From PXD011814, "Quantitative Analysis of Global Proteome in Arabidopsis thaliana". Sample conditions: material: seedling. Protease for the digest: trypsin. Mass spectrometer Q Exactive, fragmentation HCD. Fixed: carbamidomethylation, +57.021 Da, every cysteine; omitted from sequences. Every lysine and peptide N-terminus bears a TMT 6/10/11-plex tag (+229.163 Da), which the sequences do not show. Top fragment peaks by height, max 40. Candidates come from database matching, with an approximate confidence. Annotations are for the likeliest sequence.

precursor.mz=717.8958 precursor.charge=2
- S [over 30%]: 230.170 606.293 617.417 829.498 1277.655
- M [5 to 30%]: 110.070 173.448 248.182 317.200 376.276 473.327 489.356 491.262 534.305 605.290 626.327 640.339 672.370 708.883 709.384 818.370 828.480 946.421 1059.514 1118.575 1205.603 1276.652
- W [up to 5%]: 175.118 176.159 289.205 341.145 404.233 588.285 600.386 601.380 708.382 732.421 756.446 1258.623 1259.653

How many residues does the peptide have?
Length: 9 residues.

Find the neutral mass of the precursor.
By the relation M = (m/z − 1.00728) × 2, M is 1433.777 Da.

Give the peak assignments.
y1 +K at 376.276, y2 +L at 489.356, y3 +Q at 617.417, y5 +PD at 829.498, y8 +SSD at 1118.575, b1 +S at 317.200, b2 +S at 404.233, b3 +S at 491.262, b4 +D at 606.293, b6 +PD at 818.370, b7 +Q at 946.421, b8 +L at 1059.514, y3-NH3 at 600.386, b4-H2O at 588.285, a1 at 289.205, p-H2O++ at 708.883, p-NH3++ at 709.384, internal PDQ at 341.145, cleaved tag at 230.170

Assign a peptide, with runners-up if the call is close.
SSSDPDQLK, very high, 99%

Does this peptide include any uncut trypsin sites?
None were missed.